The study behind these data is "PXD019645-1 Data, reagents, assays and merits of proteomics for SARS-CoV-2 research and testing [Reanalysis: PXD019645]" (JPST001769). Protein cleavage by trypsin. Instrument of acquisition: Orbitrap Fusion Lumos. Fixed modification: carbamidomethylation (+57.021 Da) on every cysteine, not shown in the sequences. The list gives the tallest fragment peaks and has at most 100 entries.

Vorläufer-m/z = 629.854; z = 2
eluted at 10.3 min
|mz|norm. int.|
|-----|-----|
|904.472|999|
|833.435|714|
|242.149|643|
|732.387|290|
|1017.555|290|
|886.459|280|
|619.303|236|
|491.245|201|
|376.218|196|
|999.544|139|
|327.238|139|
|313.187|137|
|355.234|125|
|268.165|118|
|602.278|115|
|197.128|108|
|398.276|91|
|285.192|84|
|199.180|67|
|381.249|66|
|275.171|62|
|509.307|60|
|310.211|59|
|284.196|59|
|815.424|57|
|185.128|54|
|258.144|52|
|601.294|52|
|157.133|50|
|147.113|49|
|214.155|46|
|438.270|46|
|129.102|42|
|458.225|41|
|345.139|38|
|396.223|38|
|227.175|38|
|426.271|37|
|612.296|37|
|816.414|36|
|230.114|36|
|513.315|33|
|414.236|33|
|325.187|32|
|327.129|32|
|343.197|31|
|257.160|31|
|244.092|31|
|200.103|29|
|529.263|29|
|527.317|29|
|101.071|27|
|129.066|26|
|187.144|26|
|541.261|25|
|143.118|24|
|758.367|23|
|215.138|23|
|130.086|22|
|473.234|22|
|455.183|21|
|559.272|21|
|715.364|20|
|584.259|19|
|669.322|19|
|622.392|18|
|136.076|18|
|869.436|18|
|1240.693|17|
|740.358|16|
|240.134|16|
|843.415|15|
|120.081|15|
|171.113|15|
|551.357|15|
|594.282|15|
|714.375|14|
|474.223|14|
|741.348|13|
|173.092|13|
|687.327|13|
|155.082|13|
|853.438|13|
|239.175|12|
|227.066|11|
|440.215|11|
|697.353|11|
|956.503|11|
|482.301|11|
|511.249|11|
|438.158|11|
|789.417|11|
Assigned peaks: 147.11 y1 +K, 275.17 y2 +Q, 376.22 y3 +T, 491.25 y4 +D, 619.30 y5 +Q, 732.39 y6 +L, 833.44 y7 +T, 904.47 y8 +A, 1017.56 y9 +L, 129.07 b2 +AG, 242.15 b3 +L, 355.23 b4 +L, 426.27 b5 +A, 527.32 b6 +T, 129.10 y1-H2O, 130.09 y1-NH3, 257.16 y2-H2O, 258.14 y2-NH3, 473.23 y4-H2O, 474.22 y4-NH3, 601.29 y5-H2O, 602.28 y5-NH3, 714.38 y6-H2O, 715.36 y6-NH3, 815.42 y7-H2O, 816.41 y7-NH3, 886.46 y8-H2O, 999.54 y9-H2O, 509.31 b6-H2O, 622.39 b7-H2O, 101.07 a2, 214.16 a3, 327.24 a4, 398.28 a5, 143.12 internal-GL-CO, 155.08 internal-AT-H2O, 157.13 internal-LA-CO, 171.11 internal-GL, 173.09 internal-AT, 185.13 internal-LA, 187.14 internal-TL-CO, 197.13 internal-TL-H2O, 199.18 internal-LL-CO, 215.14 internal-TL, 227.18 internal-LL, 230.11 internal-TQ, 244.09 internal-QD, 284.20 internal-GLL, 325.19 internal-TLQ-H2O, 327.13 internal-QDT-H2O, 343.20 internal-TLQ, 345.14 internal-QDT, 414.24 internal-ATLQ, 458.23 internal-TLQD
Proposed peptide: AGLLATLQDTQK
Chance of being right: 99%
Calculated mass: 1257.6929 Da
Share of listed intensity explained: 85%
Cleavages seen: 10 of 11
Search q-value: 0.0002
Order not shown by the fragments: A1-G2